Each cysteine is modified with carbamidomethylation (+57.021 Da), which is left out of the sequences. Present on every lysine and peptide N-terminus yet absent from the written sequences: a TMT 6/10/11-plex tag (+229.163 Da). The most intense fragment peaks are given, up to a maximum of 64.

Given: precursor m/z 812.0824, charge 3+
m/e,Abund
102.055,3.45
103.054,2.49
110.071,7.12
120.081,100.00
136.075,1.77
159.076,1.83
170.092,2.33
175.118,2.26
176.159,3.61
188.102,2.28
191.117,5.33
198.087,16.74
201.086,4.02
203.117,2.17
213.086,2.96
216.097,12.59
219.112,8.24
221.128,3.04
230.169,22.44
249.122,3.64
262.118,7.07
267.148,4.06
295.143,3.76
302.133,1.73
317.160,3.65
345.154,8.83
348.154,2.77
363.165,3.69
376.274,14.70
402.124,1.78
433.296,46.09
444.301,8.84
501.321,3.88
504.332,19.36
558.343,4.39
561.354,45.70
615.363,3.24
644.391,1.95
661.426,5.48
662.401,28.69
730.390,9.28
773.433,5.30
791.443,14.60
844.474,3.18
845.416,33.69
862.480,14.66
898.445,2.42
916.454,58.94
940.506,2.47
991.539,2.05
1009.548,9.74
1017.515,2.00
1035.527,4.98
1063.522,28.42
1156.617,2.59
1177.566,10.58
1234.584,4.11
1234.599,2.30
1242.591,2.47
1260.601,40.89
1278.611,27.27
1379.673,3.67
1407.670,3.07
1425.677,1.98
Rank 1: TIGGGDDAFNTFFAETGAGK (confident, 99%)
PTMs: only the fixed ones | Mass error: +1.5 ppm | Precursor neutral mass: 2433.225 Da | Order not shown by the fragments: T1-I2
Peak assignments:
* 102.055 = imm(E)
* 120.081 = imm(F)
* 159.076 = internal-TG
* 188.102 = internal-NT-CO
* 191.117 = internal-AF-CO
* 198.087 = internal-NT-H2O
* 201.086 = internal-AE
* 216.097 = internal-NT
* 219.112 = internal-AF
* 221.128 = internal-TF-CO
* 230.169 = whole tag
* 249.122 = internal-TF
* 262.118 = internal-FN
* 267.148 = internal-FF-CO
* 295.143 = internal-FF
* 302.133 = internal-AET
* 345.154 = internal-FNT-H2O
* 348.154 = internal-FAE
* 363.165 = internal-FNT
* 376.274 = y1
* 433.296 = y2
* 444.301 = b2
* 501.321 = b3
* 504.332 = y3
* 558.343 = b4
* 561.354 = y4
* 615.363 = b5
* 644.391 = y5-H2O
* 662.401 = y5
* 730.390 = b6
* 773.433 = y6-H2O
* 791.443 = y6
* 844.474 = y7-H2O
* 845.416 = b7
* 862.480 = y7
* 898.445 = b8-H2O
* 916.454 = b8
* 991.539 = y8-H2O
* 1009.548 = y8
* 1035.527 = a9
* 1063.522 = b9
* 1156.617 = y9
* 1177.566 = b10
* 1260.601 = b11-H2O
* 1278.611 = b11
* 1407.670 = b12-H2O
* 1425.677 = b12

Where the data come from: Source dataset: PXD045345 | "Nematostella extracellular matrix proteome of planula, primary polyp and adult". This sample is of Nematostella vectensis origin. Experimental condition: material: decellularized mesoglea (extracellular matrix). Proteolytic enzyme: trypsin. Instrument for these spectra: Q Exactive.